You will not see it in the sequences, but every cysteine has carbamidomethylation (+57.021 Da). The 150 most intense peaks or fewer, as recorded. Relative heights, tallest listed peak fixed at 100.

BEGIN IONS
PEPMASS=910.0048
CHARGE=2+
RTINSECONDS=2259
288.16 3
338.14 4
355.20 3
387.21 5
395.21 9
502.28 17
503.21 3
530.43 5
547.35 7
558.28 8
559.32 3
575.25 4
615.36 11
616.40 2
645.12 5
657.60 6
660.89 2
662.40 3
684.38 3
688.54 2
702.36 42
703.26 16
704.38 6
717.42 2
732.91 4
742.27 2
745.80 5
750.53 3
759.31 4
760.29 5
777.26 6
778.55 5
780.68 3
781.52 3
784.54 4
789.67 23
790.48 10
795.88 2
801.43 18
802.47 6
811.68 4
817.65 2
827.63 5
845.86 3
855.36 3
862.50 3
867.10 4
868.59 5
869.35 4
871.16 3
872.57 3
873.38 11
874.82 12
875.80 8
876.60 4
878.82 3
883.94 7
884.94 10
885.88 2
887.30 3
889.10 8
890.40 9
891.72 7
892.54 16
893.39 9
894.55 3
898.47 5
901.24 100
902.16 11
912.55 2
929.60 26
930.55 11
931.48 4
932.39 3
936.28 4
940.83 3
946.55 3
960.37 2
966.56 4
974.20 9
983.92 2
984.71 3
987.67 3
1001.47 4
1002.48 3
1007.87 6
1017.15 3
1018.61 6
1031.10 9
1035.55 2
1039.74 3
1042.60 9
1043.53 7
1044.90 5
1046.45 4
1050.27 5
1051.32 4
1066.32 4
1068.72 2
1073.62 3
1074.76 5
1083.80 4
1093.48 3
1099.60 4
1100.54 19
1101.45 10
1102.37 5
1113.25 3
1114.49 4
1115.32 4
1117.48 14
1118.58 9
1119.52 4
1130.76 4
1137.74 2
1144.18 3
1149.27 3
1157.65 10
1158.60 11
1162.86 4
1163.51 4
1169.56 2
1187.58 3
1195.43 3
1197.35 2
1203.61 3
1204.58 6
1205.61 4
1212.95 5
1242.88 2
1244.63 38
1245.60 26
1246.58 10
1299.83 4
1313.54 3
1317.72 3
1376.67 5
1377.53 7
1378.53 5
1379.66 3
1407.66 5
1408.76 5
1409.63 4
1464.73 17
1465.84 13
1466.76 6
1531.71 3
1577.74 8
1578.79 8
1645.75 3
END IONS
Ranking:
1. QILGYSDIQVSLDVLR: 0.99
Theoretical neutral mass: 1817.9887 Da
Intensity explained: 57%
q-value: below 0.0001
Neutral mass: 1817.995 Da
Order taken from the database: Q1-I2, L15-R16
Fragment assignments:
- 288.16: y2
- 338.14: b3-17
- 355.20: b3
- 387.21: y3
- 395.21: b4-17
- 502.28: y4
- 503.21: y4+i
- 547.35: a5
- 558.28: b5-17
- 559.32: b5-17+i
- 575.25: b5
- 615.36: y5
- 616.40: y5+i
- 662.40: b6
- 684.38: y6-18
- 702.36: y6
- 703.26: y6+i
- 759.31: b7-18
- 760.29: b7-17
- 777.26: b7
- 789.67: y14^2
- 801.43: y7
- 802.47: y7+i
- 873.38: b8-17
- 890.40: b8
- 901.24: precursor-18^2
- 929.60: y8
- 930.55: y8+i
- 1001.47: b9-17
- 1002.48: b9-17+i
- 1042.60: y9
- 1043.53: y9+i
- 1099.60: b10-18
- 1100.54: b10-17
- 1101.45: b10-17+i
- 1117.48: b10
- 1118.58: b10+i
- 1157.65: y10
- 1187.58: b11-17
- 1204.58: b11
- 1205.61: b11+i
- 1244.63: y11
- 1245.60: y11+i
- 1317.72: b12
- 1407.66: y12
- 1408.76: y12+i
- 1464.73: y13
- 1465.84: y13+i
- 1531.71: b14
- 1577.74: y14
- 1578.79: y14+i

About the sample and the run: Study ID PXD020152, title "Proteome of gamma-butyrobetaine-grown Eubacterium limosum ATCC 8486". The sample comes from Eubacterium limosum. Experimental condition: strain: ATCC 8486; genome: CP019962.1; material: cells; treatment: gamma-butyrobetaine as growth substrate; dose: 50 mM; medium: defined anaerobic low salt medium. The protease used was trypsin. MS instrument: Orbitrap Fusion. The fragment scans are low resolution (about ±0.5 m/z).